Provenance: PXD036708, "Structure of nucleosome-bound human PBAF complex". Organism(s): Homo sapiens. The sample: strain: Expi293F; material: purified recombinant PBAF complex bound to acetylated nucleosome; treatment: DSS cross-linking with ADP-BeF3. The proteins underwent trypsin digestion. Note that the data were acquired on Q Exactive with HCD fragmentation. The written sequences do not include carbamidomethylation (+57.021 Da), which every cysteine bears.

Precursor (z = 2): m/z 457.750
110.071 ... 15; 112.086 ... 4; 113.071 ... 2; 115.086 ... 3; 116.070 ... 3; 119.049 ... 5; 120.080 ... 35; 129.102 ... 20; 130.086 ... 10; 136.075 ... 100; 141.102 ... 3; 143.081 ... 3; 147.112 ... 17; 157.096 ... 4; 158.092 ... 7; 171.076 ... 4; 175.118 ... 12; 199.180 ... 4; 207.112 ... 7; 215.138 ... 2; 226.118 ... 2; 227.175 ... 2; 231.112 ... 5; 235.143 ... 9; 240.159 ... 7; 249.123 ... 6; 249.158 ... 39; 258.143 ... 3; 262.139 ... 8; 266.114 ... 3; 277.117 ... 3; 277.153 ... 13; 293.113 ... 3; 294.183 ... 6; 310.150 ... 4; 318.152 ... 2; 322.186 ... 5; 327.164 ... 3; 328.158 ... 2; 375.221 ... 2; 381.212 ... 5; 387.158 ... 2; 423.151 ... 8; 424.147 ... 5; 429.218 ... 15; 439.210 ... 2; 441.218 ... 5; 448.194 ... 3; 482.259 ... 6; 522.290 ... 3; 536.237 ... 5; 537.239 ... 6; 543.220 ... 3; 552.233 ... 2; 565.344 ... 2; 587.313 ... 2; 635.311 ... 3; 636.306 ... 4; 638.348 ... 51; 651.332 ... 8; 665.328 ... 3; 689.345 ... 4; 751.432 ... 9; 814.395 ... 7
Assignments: immonium Y = 136.08 | y(6) = 638.35 | a(2) = 249.16 | immonium F = 120.08 | y(1)-H2O = 129.10 | y(1) = 147.11 | b(2) = 277.15 | y(1)-NH3 = 130.09 | y(7) = 751.43 | y(4) = 482.26 | y(2) = 294.18 | y(3) = 381.21 | int. GV = 157.10 | int. GVT = 258.14
Proposed sequence: YLGVTSFK 0.99
Modified residues: none
Calculated mass: 913.4909 Da
Cleavages seen: 6 of 7
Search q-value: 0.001
Organism: Homo sapiens
Precursor neutral mass: 913.485 Da
Specificity: one end was not made by the enzyme
Residues whose order the peaks leave open: G3-V4